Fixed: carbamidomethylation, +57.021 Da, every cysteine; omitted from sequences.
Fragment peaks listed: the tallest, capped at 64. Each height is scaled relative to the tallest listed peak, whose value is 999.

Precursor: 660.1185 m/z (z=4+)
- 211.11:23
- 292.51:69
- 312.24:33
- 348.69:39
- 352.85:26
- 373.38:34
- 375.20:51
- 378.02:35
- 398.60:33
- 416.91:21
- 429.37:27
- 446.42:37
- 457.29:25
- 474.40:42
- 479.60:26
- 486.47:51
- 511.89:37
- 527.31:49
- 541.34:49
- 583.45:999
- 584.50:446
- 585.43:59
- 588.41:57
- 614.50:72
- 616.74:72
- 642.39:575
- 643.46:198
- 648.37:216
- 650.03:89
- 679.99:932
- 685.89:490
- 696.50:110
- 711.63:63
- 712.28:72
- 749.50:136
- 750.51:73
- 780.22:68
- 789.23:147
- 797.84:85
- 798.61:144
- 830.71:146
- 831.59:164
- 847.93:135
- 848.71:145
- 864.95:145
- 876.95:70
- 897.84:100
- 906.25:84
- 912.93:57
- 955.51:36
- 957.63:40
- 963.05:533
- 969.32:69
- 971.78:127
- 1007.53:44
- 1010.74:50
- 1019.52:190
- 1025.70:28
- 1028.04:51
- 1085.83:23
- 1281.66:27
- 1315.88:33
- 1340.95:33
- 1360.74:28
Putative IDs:
  CDVIAEGIVEAVKEVDLTLPLVVR - 90%
Mods: only the fixed ones
Theoretical neutral mass: 2636.4459 Da
Explained intensity: 28%
Backbone bonds with an ion: 7 of 23
Protein match: Succinate--CoA ligase [ADP-forming] subunit beta (sucC, A6QGE5)
Protein positions: 325-348
Ion assignments: y3 373.38, b3 375.20, y4 486.47, b5-H2O 541.34, y5 583.45, y5 M+1 584.50, y6 696.50, b15-H2O(2+) or y7 797.84, b9 957.63, b18(2+) 971.78, b19-NH3(2+) or b19-H2O(2+) 1019.52, y9 1025.70, b19(2+) 1028.04

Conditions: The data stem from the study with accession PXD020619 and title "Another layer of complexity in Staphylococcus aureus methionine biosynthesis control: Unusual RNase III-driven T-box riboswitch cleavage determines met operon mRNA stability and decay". Organism: Staphylococcus aureus subsp. aureus str. Newman. Sample details: strain: Newman; material: cells; medium: chemically defined medium without methionine; treatment: methionine addition after methionine deprivation; dose: 10 mM methionine. Digestion enzyme: trypsin. The fragment scans are low resolution (about ±0.5 m/z).